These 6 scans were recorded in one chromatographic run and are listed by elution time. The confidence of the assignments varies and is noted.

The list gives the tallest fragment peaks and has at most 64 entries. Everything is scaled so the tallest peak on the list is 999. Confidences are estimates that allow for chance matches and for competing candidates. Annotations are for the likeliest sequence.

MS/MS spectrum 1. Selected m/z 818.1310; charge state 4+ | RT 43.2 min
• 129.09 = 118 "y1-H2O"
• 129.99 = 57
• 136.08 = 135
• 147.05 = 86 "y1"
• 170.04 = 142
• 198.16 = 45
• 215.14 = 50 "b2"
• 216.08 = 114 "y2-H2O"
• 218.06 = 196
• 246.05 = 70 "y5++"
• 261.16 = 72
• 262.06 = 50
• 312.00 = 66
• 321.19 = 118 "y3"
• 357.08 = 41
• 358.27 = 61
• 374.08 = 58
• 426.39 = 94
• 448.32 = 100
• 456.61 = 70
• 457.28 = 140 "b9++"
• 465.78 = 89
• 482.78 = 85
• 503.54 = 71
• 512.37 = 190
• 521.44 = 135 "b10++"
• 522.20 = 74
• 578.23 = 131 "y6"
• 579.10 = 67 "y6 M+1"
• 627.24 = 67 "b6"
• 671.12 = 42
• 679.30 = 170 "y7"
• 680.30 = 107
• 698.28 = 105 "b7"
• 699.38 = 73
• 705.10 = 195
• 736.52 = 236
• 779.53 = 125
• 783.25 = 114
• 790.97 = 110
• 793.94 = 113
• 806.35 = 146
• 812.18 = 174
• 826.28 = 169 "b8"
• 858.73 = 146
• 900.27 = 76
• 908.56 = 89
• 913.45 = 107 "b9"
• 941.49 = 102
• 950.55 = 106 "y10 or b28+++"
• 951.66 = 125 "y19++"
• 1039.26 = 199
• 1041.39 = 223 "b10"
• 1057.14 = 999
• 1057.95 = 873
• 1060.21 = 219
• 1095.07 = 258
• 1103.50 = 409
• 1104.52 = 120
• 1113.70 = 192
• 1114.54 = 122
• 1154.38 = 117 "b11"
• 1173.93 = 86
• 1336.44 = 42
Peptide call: LTFHGAAQSQLPDDCATEDSKCATVTSAVSSK selected as M+1
Conf.: 90%
Monoisotopic mass: 3267.5024 Da | Share of listed intensity explained: 24% | Observed mass: 3268.495 Da (M+1 peak)

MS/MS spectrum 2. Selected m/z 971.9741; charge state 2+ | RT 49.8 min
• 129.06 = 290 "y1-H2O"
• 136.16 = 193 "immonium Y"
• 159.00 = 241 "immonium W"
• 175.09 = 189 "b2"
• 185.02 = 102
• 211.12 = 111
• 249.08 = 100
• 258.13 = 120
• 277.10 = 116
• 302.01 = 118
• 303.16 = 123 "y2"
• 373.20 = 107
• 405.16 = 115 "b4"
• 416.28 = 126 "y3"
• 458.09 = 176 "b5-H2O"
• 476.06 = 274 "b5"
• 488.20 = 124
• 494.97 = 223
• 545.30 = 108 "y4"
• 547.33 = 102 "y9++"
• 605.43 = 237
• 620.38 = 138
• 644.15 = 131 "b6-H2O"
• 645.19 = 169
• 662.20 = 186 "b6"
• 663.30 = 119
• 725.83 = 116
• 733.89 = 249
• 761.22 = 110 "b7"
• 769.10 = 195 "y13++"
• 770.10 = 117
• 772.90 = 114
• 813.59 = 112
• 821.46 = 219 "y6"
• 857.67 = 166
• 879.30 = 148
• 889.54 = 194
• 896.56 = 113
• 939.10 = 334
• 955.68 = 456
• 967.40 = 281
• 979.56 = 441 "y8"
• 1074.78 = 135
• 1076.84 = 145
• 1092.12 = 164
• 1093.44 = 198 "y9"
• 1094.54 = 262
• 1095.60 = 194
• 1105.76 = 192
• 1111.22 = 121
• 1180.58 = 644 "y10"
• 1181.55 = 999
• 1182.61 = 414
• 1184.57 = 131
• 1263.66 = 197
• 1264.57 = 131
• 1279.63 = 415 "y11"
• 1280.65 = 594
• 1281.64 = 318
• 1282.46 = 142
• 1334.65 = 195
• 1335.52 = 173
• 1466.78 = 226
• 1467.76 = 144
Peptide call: SSDDAWVSNGTYLELRK selected as M+2
Conf.: 65%
Runners-up: SSDDAWVSN(deam)GTYLELRK selected as M+1 (35%)
The extra dalton could be deamidation or an isotope peak.
Source protein: Oxysterol-binding protein-related protein 3 (Osbpl3, Q9DBS9) | Protein's organism: Mus musculus | Observed mass: 1941.934 Da (M+2 peak)

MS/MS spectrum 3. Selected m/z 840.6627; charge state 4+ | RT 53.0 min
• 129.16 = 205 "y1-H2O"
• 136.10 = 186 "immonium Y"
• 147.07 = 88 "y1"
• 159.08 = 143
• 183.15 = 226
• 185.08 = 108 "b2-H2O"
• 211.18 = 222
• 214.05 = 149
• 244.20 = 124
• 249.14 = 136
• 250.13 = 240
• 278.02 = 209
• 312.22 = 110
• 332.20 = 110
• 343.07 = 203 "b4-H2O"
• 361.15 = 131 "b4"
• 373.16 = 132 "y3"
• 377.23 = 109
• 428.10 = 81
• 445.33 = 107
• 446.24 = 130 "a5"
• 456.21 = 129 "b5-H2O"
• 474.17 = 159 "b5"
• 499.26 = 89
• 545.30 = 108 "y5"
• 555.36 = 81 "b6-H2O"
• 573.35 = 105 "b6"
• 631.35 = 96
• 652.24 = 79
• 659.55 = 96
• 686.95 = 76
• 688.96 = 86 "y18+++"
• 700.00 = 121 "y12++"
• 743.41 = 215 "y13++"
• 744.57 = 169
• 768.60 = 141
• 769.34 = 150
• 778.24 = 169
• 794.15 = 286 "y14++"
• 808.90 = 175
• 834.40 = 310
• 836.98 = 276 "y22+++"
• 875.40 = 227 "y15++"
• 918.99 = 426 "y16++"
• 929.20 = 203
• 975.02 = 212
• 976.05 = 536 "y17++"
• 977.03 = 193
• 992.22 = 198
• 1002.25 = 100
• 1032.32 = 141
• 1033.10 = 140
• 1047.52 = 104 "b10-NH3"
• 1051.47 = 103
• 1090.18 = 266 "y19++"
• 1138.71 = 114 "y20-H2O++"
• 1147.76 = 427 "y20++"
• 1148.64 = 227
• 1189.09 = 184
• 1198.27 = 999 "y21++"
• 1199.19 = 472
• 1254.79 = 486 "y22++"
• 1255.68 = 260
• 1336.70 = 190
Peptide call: DSTGLVNYLTDDLNSYTSPHEKKPHTAPEK selected as M+2
Conf.: 95%
Monoisotopic mass: 3356.6161 Da | Share of listed intensity explained: 51% | Source protein: Ankyrin-2 (Ank2, Q8C8R3) | Protein's organism: Mus musculus | Observed mass: 3358.622 Da (M+2 peak)

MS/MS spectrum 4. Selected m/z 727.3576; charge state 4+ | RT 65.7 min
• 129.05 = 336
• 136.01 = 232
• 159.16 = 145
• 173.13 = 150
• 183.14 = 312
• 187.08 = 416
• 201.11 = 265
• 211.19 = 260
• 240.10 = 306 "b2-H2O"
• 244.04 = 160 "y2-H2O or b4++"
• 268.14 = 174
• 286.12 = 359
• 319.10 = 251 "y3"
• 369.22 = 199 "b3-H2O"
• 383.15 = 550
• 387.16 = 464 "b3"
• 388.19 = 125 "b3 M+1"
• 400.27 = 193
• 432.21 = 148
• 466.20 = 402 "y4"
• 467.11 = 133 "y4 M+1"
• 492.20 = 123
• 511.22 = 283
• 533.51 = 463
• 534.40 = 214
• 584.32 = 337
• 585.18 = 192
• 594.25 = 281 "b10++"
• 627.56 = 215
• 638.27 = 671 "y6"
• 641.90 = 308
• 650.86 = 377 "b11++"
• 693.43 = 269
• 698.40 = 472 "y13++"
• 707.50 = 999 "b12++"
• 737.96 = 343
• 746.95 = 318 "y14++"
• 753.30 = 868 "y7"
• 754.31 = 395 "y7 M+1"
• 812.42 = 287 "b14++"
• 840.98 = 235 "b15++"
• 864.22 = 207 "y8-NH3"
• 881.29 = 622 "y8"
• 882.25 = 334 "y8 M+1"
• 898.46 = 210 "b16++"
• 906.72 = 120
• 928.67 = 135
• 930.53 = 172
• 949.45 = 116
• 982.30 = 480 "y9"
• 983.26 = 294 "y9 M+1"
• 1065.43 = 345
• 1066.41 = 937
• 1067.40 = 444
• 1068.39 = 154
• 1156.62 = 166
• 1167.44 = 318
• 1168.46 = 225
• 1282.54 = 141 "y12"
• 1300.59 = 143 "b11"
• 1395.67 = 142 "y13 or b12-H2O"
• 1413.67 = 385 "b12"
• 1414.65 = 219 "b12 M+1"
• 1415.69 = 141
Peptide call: EKEVIMRADDLLPLGDQTQDGDFGSR selected as M+1
Conf.: 99%
Monoisotopic mass: 2904.3924 Da | Share of listed intensity explained: 51% | Source protein: U4/U6.U5 tri-snRNP-associated protein 1 (Sart1, Q9Z315) | Protein's organism: Mus musculus | Observed mass: 2905.401 Da (M+1 peak)

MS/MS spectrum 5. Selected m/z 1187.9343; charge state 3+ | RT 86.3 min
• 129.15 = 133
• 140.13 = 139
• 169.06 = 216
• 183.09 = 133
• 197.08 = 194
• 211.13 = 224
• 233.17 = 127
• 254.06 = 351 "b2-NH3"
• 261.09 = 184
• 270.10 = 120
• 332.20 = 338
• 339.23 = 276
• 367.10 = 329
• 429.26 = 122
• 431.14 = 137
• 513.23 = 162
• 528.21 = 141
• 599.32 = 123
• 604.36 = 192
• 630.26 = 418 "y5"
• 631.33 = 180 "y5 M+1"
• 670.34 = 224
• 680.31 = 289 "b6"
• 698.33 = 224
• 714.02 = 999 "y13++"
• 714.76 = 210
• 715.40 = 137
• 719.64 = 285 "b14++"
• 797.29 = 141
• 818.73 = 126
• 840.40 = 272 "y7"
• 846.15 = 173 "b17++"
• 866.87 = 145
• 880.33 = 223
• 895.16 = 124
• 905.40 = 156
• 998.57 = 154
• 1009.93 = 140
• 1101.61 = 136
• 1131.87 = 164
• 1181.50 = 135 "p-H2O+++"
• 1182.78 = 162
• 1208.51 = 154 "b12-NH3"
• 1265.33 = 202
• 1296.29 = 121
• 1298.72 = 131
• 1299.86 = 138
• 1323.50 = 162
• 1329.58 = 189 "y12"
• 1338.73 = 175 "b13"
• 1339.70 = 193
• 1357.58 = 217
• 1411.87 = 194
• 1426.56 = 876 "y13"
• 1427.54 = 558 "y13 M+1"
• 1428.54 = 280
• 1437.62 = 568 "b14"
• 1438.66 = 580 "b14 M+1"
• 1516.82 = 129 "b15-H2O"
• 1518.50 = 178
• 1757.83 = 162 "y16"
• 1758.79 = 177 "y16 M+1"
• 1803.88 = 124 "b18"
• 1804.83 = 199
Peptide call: RNPQALSQGDASLVPVGLPYAPPTCGMPLPQEEK selected as M+1
Conf.: 85%
Runners-up: anything else (15%)
Monoisotopic mass: 3559.7803 Da | Share of listed intensity explained: 47% | Source protein: Microtubule-associated tumor suppressor candidate 2 homolog (Mtus2, Q3UHD3) | Protein's organism: Mus musculus | Observed mass: 3560.781 Da (M+1 peak)

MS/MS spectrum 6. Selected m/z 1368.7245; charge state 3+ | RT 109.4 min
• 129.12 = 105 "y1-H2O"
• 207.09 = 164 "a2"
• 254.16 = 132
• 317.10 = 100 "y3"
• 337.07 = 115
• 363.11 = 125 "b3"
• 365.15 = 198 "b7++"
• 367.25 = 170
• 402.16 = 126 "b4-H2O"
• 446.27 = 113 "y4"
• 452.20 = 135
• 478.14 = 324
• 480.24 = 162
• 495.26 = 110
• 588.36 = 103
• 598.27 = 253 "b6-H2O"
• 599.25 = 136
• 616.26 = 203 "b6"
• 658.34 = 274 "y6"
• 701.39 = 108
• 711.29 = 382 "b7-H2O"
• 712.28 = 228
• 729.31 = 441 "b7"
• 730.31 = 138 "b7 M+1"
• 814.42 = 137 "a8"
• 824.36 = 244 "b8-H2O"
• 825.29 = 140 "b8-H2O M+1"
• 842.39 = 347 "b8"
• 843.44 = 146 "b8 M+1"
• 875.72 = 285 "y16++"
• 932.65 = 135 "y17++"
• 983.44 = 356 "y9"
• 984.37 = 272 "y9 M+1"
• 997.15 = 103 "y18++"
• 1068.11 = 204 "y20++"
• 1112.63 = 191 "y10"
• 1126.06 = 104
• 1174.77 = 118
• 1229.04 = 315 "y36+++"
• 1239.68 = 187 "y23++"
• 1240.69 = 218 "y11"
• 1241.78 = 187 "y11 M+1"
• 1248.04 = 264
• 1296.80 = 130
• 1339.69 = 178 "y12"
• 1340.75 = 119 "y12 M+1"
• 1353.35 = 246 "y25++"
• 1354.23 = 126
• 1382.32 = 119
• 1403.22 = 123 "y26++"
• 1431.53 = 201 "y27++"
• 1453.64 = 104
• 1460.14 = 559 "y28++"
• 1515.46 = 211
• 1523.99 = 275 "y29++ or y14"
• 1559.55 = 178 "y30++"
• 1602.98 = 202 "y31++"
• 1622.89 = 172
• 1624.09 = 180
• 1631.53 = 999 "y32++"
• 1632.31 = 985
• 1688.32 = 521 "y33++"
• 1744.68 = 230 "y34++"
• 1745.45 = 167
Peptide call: SFQGPVLIGSAQGGVNIEDVAAENPEAIVKEPIDIVEGIK selected as M+1
Conf.: 85%
Runners-up: anything else (15%)
Monoisotopic mass: 4102.1474 Da | Share of listed intensity explained: 69% | Source protein: Succinate--CoA ligase [ADP-forming] subunit beta, mitochondrial (Sucla2, Q9Z2I9) | Protein's organism: Mus musculus | Observed mass: 4103.152 Da (M+1 peak)

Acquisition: Sample species: Mus musculus. The proteins had been digested by trypsin. Acquired on Orbitrap Fusion with HCD. Fragment masses are of low resolution, good to about 0.5 m/z.